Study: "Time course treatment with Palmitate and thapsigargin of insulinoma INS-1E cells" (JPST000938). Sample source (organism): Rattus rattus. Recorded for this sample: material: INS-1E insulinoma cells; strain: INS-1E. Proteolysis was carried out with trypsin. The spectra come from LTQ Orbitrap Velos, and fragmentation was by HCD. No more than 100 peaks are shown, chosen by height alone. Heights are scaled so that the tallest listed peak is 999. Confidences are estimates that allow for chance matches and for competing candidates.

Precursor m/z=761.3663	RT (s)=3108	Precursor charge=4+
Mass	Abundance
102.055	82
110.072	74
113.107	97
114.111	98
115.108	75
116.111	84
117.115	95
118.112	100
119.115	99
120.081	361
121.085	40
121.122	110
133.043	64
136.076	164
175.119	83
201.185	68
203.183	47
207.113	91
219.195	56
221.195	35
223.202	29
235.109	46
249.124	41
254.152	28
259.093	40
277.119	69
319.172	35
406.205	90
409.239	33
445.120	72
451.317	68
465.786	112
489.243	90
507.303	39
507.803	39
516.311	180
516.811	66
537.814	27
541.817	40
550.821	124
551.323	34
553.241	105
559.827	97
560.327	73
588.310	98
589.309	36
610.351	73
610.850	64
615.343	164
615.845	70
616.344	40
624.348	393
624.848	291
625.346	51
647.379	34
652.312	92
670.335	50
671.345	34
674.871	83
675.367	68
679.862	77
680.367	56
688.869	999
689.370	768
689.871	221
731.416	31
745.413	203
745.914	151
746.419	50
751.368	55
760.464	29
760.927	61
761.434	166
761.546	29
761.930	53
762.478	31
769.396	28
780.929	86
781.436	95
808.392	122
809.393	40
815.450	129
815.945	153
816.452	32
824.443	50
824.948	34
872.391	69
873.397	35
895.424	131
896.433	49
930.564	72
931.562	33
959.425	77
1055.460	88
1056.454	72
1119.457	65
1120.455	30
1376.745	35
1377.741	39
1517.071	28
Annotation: 102.055 imm(E) | 113.107 tag reporter | 114.111 tag reporter | 115.108 tag reporter | 116.111 tag reporter | 117.115 tag reporter | 118.112 tag reporter | 119.115 tag reporter | 121.122 tag reporter | 133.043 imm(C(cam)) | 136.076 imm(Y) | 175.119 y1 | 207.113 SF-CO internal | 235.109 SF internal | 259.093 EE internal | 277.119 y5²⁺ | 319.172 y3 | 406.205 y4 | 409.239 b5²⁺ | 465.786 b6²⁺ | 489.243 y5-CH4SO | 507.303 b7-H2O²⁺ | 507.803 b7-NH3²⁺ | 516.311 b7²⁺ | 516.811 b7²⁺ 13C | 550.821 b8-H2O²⁺ | 551.323 b8-H2O²⁺ 13C | 553.241 y5 | 559.827 b8²⁺ | 560.327 b8²⁺ 13C | 588.310 y6-CH4SO | 589.309 y6-CH4SO 13C | 615.343 b9-H2O²⁺ | 615.845 b9-H2O²⁺ 13C | 616.344 b9-H2O²⁺ 13C2 | 624.348 b9²⁺ | 624.848 b9²⁺ 13C | 625.346 b9²⁺ 13C2 | 647.379 b3 | 652.312 y6 | 679.862 b10-H2O²⁺ | 680.367 b10-H2O²⁺ 13C | 688.869 b10²⁺ | 689.370 b10²⁺ 13C | 689.871 b10²⁺ 13C2 | 745.413 b11²⁺ | 745.914 b11²⁺ 13C | 746.419 b11²⁺ 13C2 | 751.368 y7-CH4SO | 780.929 b12²⁺ | 781.436 b12²⁺ 13C | 808.392 y8-CH4SO | 809.393 y8-CH4SO 13C | 815.450 b13-H2O²⁺ | 815.945 b13-NH3²⁺ | 816.452 b13-NH3²⁺ 13C | 824.443 b13²⁺ | 824.948 b13²⁺ 13C | 872.391 y8 | 873.397 y8 13C | 895.424 y9-CH4SO | 896.433 y9-CH4SO 13C | 930.564 b6 | 931.562 b6 13C | 959.425 y9 | 1055.460 y10-CH4SO | 1056.454 y10-CH4SO 13C | 1119.457 y10 | 1120.455 y10 13C | 1376.745 b10 | 1377.741 b10 13C
Match: (+304.21)-RGEIGLTSEEIASFEC(+57.02)SGYVM(+15.99)SGSR
Posterior probability: 0.99
Modified residues: an iTRAQ 8-plex tag on the N-terminus, carbamidomethylation on C16 and oxidation on M21; Cleavages seen: 18 of 24; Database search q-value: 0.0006; Observed mass: 3041.436 Da